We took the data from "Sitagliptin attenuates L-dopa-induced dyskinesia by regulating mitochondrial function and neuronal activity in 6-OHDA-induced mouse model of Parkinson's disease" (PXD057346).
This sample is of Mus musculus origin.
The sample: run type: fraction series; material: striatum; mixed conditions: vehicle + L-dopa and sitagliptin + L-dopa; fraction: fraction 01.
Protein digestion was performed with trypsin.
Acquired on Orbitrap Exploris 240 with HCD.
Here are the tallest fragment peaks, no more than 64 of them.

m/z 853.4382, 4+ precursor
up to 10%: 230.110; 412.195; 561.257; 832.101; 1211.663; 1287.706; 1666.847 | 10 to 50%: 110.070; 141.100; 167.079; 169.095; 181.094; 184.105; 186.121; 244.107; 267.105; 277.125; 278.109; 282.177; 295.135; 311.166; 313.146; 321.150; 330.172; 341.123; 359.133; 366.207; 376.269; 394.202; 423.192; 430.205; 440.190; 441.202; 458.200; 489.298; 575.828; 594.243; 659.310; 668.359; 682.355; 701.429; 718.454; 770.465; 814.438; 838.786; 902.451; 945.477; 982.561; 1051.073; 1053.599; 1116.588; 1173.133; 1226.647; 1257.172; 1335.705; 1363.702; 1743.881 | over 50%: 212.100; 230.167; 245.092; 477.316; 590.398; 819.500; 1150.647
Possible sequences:
1. M(ox)PNVPNTQPAIMK(tmt)PTEEHPAYTQITK(tmt) | 98%
Mods: oxidation on M1, a TMT 6/10/11-plex tag on K13 and a TMT 6/10/11-plex tag on K26; Elemental formula: C145[13C]8H246N36[15N]2O45S2; Theoretical neutral mass: 3409.7780 Da; Cleavages seen: 17 of 25; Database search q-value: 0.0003; Organism: Mus musculus; Precursor neutral mass: 3409.724 Da
Assignments:
  376.27 y1
  477.32 y2
  590.40 y3
  718.45 y4
  819.50 y5
  982.56 y6
  1053.60 y7
  1150.65 y8
  575.83 y8++
  1287.71 y9
  1743.88 y13
  1051.07 y14++
  1116.59 y15++
  1173.13 y16++
  1257.17 y18++
  245.09 b2
  359.13 b3
  458.20 b4
  701.43 y4-NH3
  181.09 b2-CH4SO
  295.14 b3-CH4SO
  341.12 b3-H2O
  394.20 b4-CH4SO
  440.19 b4-H2O
  430.21 a4
  141.10 int(PA-CO)
  169.10 int(PA)
  184.11 int(PN-CO)
  212.10 int(PN)
  230.11 int(TQ)
  267.11 int(EH)
  282.18 int(PAI)
  311.17 int(PNV)
  313.15 int(PNT)
  441.20 int(PNTQ)
  489.30 int(MK(tmt))
  561.26 int(PAYTQ)
  594.24 int(PTEEH)
  770.47 int(PAIMK(tmt))
  110.07 immonium H
  230.17 intact tag